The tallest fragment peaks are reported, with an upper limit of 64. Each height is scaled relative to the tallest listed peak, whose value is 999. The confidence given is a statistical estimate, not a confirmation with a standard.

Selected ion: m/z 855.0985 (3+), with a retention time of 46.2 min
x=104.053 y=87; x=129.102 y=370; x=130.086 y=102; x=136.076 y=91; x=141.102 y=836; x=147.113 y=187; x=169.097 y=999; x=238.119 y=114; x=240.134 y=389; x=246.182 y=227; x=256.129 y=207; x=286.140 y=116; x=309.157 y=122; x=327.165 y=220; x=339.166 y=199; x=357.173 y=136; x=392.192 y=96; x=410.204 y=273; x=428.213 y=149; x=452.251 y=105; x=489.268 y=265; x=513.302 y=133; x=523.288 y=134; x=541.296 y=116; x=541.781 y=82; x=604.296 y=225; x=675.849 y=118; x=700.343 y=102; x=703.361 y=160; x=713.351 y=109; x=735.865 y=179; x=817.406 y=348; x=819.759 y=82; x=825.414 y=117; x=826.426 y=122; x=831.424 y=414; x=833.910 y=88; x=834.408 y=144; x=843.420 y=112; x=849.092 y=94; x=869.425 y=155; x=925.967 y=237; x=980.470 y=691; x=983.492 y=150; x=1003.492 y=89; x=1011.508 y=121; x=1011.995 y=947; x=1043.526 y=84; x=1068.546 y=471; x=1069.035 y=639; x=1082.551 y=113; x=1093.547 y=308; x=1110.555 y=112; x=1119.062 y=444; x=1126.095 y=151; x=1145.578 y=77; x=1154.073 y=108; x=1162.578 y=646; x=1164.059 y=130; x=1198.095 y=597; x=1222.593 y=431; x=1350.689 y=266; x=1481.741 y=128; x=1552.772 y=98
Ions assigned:
* 147.11 = y1 +K
* 246.18 = y2 +V
* 489.27 = y4 +NE
* 604.30 = y5 +D
* 703.36 = y6 +V
* 817.41 = y7 +N
* 980.47 = y8 +Y
* 1093.55 = y9 +I
* 1222.59 = y10 +E
* 1350.69 = y11 +K
* 675.85 = y11^2
* 1481.74 = y12 +M
* 1552.77 = y13 +A
* 833.91 = y14^2 +N
* 869.43 = y15^2 +A
* 925.97 = y16^2 +L
* 983.49 = y17^2 +D
* 1012.00 = y18^2 +G
* 1068.55 = y19^2 +I
* 1119.06 = y20^2 +T
* 1162.58 = y21^2 +S
* 1198.10 = y22^2 +A
* 169.10 = b2 +AP
* 240.13 = b3 +A
* 327.17 = b4 +S
* 428.21 = b5 +T
* 541.30 = b6 +I
* 713.35 = b8 +GD
* 826.43 = b9 +L
* 1011.51 = b11 +AN
* 1082.55 = b12 +A
* 735.87 = b15^2 +MKE
* 129.10 = y1-H2O
* 130.09 = y1-NH3
* 1003.49 = y18-NH3^2
* 1110.56 = y20-NH3^2
* 1154.07 = y21-NH3^2
* 309.16 = b4-H2O
* 410.20 = b5-H2O
* 523.29 = b6-H2O
* 141.10 = a2
* 513.30 = a6
* 849.09 = p-H2O^3
* 238.12 = internal PAS-H2O
* 256.13 = internal PAS
* 286.14 = internal IGD
* 104.05 = imm. M
* 136.08 = imm. Y
* 834.41 = y14^2 isotope
What it could be:
#1 APASTIGDLANAMKEIYNVDNEVK	98%
Modifications: none
Elemental formula: C110H179N29O39S
Calculated mass: 2562.2636 Da
Explained intensity: 84%
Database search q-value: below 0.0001
Organism: Cellulophaga lytica
Residues the ladder does not order: A1-P2, N21-E22

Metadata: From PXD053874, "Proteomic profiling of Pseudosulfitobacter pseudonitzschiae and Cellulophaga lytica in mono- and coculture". Species listed for the study: Cellulophaga lytica and Pseudosulfitobacter pseudonitzschiae. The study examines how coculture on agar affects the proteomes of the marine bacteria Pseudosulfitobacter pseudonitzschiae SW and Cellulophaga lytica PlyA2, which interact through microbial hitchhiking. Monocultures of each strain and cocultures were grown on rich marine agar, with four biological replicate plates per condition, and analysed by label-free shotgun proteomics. Recorded for this sample: material: cells from agar colonies; medium: RMAR agar (1.2% agar). Proteins were subjected to digestion with trypsin. The mass spectrometer used was Orbitrap Exploris 480, with HCD as the fragmentation method.